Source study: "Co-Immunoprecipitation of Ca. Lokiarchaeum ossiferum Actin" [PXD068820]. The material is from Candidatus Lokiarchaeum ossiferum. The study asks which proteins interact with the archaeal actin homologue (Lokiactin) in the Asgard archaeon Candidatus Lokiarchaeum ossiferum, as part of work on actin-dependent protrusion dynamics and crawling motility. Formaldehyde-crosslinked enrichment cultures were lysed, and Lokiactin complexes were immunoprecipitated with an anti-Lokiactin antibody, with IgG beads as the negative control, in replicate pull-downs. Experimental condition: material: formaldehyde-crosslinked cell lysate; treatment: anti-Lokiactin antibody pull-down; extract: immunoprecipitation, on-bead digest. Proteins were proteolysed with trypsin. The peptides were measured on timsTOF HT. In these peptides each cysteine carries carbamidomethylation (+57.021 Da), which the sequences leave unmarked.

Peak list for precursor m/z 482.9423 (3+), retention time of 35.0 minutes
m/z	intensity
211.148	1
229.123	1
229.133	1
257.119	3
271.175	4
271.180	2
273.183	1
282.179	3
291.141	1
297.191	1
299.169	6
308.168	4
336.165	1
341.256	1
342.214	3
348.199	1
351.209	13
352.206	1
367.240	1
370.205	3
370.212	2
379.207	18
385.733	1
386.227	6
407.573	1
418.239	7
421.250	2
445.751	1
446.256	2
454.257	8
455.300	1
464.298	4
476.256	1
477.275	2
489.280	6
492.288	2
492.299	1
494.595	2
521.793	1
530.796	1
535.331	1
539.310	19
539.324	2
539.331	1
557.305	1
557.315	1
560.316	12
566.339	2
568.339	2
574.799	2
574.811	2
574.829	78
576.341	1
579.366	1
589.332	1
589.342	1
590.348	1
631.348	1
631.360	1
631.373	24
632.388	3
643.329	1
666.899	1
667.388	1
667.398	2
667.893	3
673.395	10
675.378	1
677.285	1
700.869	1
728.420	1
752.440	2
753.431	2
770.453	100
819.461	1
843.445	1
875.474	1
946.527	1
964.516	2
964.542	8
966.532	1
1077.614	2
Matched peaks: 271.175 -> a4, 282.179 -> int. PLA, 299.169 -> b4, 342.214 -> a5, 370.205 -> b5, 379.207 -> int. AIGH, 385.733 -> y8²⁺, 418.239 -> y4, 421.250 -> y13³⁺, 445.751 -> y9-NH3²⁺, 454.257 -> y9²⁺, 477.275 -> parent-NH3³⁺, 489.280 -> y5, 530.796 -> y11-NH3²⁺, 539.310 -> y11²⁺, 560.316 -> y6, 574.829 -> y12²⁺, 631.373 -> y13²⁺, 666.899 -> y14²⁺, 667.398 -> y14²⁺ 13C, 673.395 -> y7, 752.440 -> y8-H2O, 753.431 -> y8-NH3, 770.453 -> y8, 946.527 -> y10-H2O, 964.542 -> y10, 1077.614 -> y11
Top candidate: GGAIAIGHPLAASGVR (very strong)
PTMs: none; Molecular formula: C63H107N21O18; Calculated monoisotopic mass: 1445.8103 Da; Error: -3.6 ppm; Intensity explained: 76%; Bonds covered: 11 of 15; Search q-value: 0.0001; Stretches of unproven order: S13-R16